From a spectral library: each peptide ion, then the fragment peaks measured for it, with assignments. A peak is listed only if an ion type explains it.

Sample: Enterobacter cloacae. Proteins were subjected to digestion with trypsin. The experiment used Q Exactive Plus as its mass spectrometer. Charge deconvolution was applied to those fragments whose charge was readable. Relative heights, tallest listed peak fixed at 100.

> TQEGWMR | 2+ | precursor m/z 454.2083
74.061 75 a1
84.045 27 E-H2O immonium
101.072 10 Q immonium
102.056 15 E immonium
158.093 5 y1-NH3
159.092 7 W immonium
175.120 33 y1
202.119 5 a2
212.104 7 b2-H2O
213.087 5 b2-NH3
230.114 33 b2
289.133 7 y2-NH3
306.159 13 y2
492.238 17 y3
549.262 43 y4
660.295 6 y5-H2O
661.283 4 y5-NH3
678.304 100 y5
788.351 19 y6-H2O
789.335 23 y6-NH3
806.361 6 y6
P(correct): 0.99

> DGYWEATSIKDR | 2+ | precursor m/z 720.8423
112.088 4 R-NH3 immonium
136.076 100 Y immonium
159.092 57 W immonium
175.119 28 y1
201.124 6 int. SI
290.146 3 y2
308.124 4 a3
316.130 8 int. WE
336.120 28 b3
418.243 7 y3
460.247 6 y8^2
522.202 8 b4
531.322 5 y4
544.773 7 y9-NH3^2
618.361 20 y5
651.243 6 b5
711.836 5 precursor-H2O^2
790.444 74 y7
901.475 4 y8-H2O
919.488 81 y8
1105.569 73 y9
1268.628 8 y10
1440.679 66 precursor
P(correct): 0.99

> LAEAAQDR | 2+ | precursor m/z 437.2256
84.045 4 E-H2O immonium
86.097 100 L/I immonium
88.040 2 D immonium
101.072 4 Q immonium
102.055 5 E immonium
112.087 3 R-NH3 immonium
157.134 36 a2
158.093 3 y1-NH3
173.093 4 int. AE-CO
175.119 23 y1
183.077 10 int. AE-H2O
185.129 30 b2
200.103 10 int. AQ
201.087 6 int. AE
236.612 2 y4-NH3^2
272.125 2 int. AEA
290.146 3 y2
314.174 2 b3
315.131 2 int. AQD
401.178 3 y3-NH3
418.205 7 y3
489.243 14 y4
560.278 30 y5
671.312 7 y6-H2O
689.322 50 y6
760.358 30 y7
P(correct): 0.99

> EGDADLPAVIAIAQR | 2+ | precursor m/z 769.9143
169.098 2 int. PA
175.120 6 y1
187.072 2 b2
201.124 2 int. DL-CO
229.117 3 int. DL
268.166 2 int. PAV
284.089 6 b3-H2O
300.157 2 int. ADL
302.099 6 b3
355.126 6 b4-H2O
359.123 2 int. GDAD
374.217 5 y3
452.288 2 int. PAVIA
470.153 14 b5-H2O
487.301 2 y4
488.163 5 b5
558.339 7 y5
573.254 2 a6
583.233 3 b6-H2O
601.248 4 b6
671.423 9 y6
698.303 2 b7
841.531 5 y8
938.581 100 y9
1051.668 8 y10
1166.695 6 y11
1237.728 2 y12
P(correct): 0.99

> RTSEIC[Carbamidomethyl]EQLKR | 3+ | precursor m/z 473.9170
101.072 13 Q immonium
102.056 45 E immonium
133.044 60 C(cam) immonium
158.093 18 y1-NH3
175.120 100 y1
303.215 40 y2
416.300 28 y3
527.333 12 y4-NH3
544.359 43 y4
673.402 55 y5
747.353 14 b6
816.404 16 y6-NH3
833.432 68 y6
876.392 14 b7
P(correct): 0.99

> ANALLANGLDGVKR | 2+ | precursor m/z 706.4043
157.134 6 int. AL-CO
169.061 4 b2-NH3
175.119 20 y1
185.129 6 int. AL
186.088 34 b2
257.125 75 b3
299.173 7 int. NAL
342.213 16 a4
353.183 7 b4-NH3
370.211 30 b4
455.299 6 a5
459.304 20 y4
466.269 7 b5-NH3
483.288 10 b5
574.333 6 y5
744.438 18 y7
841.456 6 y8-NH3
858.480 45 y8
929.517 100 y9
1042.602 75 y10
1155.685 16 y11
1226.728 7 y12
P(correct): 0.99